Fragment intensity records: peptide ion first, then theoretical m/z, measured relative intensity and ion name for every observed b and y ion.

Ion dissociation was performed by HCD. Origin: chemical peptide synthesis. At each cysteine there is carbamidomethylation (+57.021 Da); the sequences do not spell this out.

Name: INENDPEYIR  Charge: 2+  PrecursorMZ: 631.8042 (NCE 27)
175.1190 13 y1
228.1343 37 b2
288.2030 12 y2
339.1845 5 y5++
357.1768 13 b3
396.6980 1 y6++
451.2664 12 y3
453.7194 1 y7++
471.2198 3 b4
518.2407 1 y8++
575.2622 12 y9++
580.3090 4 y4
586.2467 10 b5
677.3617 100 y5
792.3887 21 y6
812.3421 1 b7
906.4316 33 y7
975.4054 1 b8
1035.4741 47 y8
1088.4895 1 b9
1149.5171 18 y9

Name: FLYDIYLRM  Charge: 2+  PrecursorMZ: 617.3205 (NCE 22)
150.0583 2 y1
261.1598 47 b2
306.1594 7 y2
419.2435 7 y3
424.2231 7 b3
487.2442 11 y7++
539.2500 10 b4
542.7949 13 b8++
543.7863 3 y8++
582.3068 24 y4
652.3341 7 b5
695.3909 12 y5
810.4178 29 y6
815.3974 2 b6
928.4815 2 b7
973.4811 100 y7
1084.5826 1 b8
1086.5652 6 y8

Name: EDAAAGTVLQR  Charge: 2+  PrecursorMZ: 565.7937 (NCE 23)
175.1190 6 y1
245.0768 12 b2
303.1775 10 y2
316.1139 22 b3
372.7218 3 y7++
387.1510 18 b4
408.2403 2 y8++
416.2616 15 y3
443.7589 3 y9++
458.1881 16 b5
515.2096 3 b6
515.3300 15 y4
616.2573 2 b7
616.3777 14 y5
673.3992 100 y6
715.3257 2 b8
744.4363 72 y7
815.4734 25 y8
828.4098 2 b9
886.5105 13 y9

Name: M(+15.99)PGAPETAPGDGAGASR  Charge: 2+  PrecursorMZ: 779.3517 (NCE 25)
175.1190 1 y1
245.0954 19 b2
262.1510 1 y2
302.1169 10 b3
333.1881 1 y3
373.1540 80 b4
390.2096 2 y4
394.1883 1 y9++
429.7068 1 y10++
461.2467 1 y5
470.2068 1 b5
518.2681 17 y6
593.2784 27 y13++
599.2494 4 b6
628.7969 4 y14++
633.2951 1 y7
657.3077 7 y15++
690.3165 2 y8
700.2971 4 b7
705.8340 11 y16++
771.3342 17 b8
787.3693 60 y9
858.4064 13 y10
868.3869 1 b9
925.4084 1 b10
959.4541 12 y11
1040.4353 4 b11
1088.4967 3 y12
1185.5494 100 y13
1256.5865 6 y14
1296.5525 1 b15
1313.6080 6 y15
1383.5845 1 b16
1410.6608 1 y16

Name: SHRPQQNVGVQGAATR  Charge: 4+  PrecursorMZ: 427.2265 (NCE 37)
175.1190 23 y1
225.0982 17 b2
276.1666 15 y2
303.6590 3 b5++
347.2037 33 y3
367.6883 29 b6++
381.1993 24 b3
411.2145 7 b11+++
418.2408 15 y4
424.7097 100 b7++
474.2439 14 b8++
475.2623 70 y5
502.7547 40 b9++
552.2889 3 b10++
603.3209 15 y6
606.3107 8 b5
734.3693 11 b6
848.4122 18 b7
947.4806 1 b8
1004.5021 14 b9
1103.5704 1 b10

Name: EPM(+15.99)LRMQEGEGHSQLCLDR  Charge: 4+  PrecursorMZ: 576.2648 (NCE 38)
175.1190 100 y1
227.1026 3 b2
290.1459 5 y2
403.2299 12 y3
514.7507 11 y8++
543.2615 11 y9++
563.2606 42 y4
636.2935 21 y11++
643.6404 5 y16+++
676.3447 39 y5
804.4033 31 y6
891.4353 80 y7
1028.4941 4 y8

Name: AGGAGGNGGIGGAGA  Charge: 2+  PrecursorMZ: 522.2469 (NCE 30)
129.0659 19 b2
147.0764 100 y2
186.0873 25 b3
218.1135 22 y3
257.1244 11 b4
275.1350 9 y4
314.1459 15 b5
332.1565 16 y5
445.2405 9 y6
502.2620 11 y7
599.2532 11 b9
826.3802 26 b12
897.4173 9 b13

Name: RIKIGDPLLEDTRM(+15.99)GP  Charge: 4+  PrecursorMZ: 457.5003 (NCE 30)
116.0706 23 y1
173.0921 10 y2
270.1924 4 b2
289.1418 3 y5++
320.1275 4 y3
342.2136 18 b6++
346.6552 2 y6++
390.7400 19 b7++
398.2874 4 b3
447.2820 100 b8++
476.2286 12 y4
503.2912 4 b13+++
503.8240 27 b9++
511.3715 3 b4
552.3030 3 b14+++
568.3453 3 b10++
571.3102 3 b15+++
577.2762 19 y5
625.8588 8 b11++
683.4199 21 b6
692.3032 28 y6
780.4727 2 b7
821.3458 12 y7
893.5567 5 b8
934.4299 1 y8

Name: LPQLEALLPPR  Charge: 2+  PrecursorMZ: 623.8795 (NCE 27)
175.1190 3 y1
211.1441 10 b2
272.1717 3 y2
339.2027 19 b3
369.2245 89 y3
452.2867 11 b4
482.3085 21 y4
518.8111 5 y9++
567.3375 100 y10++
581.3293 10 b5
595.3926 16 y5
652.3665 13 b6
666.4297 27 y6
765.4505 23 b7
795.4723 32 y7
878.5346 21 b8
908.5564 28 y8
975.5873 1 b9
1036.6150 22 y9
1133.6677 4 y10

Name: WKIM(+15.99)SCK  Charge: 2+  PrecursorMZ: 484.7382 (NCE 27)
147.1128 4 y1
307.1435 4 y2
315.1815 14 b2
327.6511 1 y5++
391.6986 17 y6++
394.1755 11 y3
428.2656 8 b3
541.2109 19 y4
575.3010 2 b4
654.2949 100 y5
662.3331 1 b5
782.3899 24 y6
822.3637 2 b6

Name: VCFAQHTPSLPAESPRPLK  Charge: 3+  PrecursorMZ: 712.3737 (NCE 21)
147.1128 6 y1
260.1064 17 b2
349.2214 3 y6++
407.1747 4 b3
478.2119 2 b4
497.7876 100 y9++
514.7346 7 b9++
554.3297 4 y10++
571.2766 10 b10++
606.2704 4 b5
610.4035 8 y5
646.3721 12 y12++
655.3215 9 b12++
696.8959 7 y13++
697.4355 12 y6
719.8428 6 b13++
743.3293 5 b6
763.3588 2 b14++
765.4254 12 y14++
826.4781 7 y7
829.4547 5 y15++
844.3770 10 b7
864.9732 11 y16++
897.5153 8 y8
938.5074 26 y17++
994.5680 34 y9
1018.5228 3 y18++
1028.4618 4 b9
1141.5459 31 b10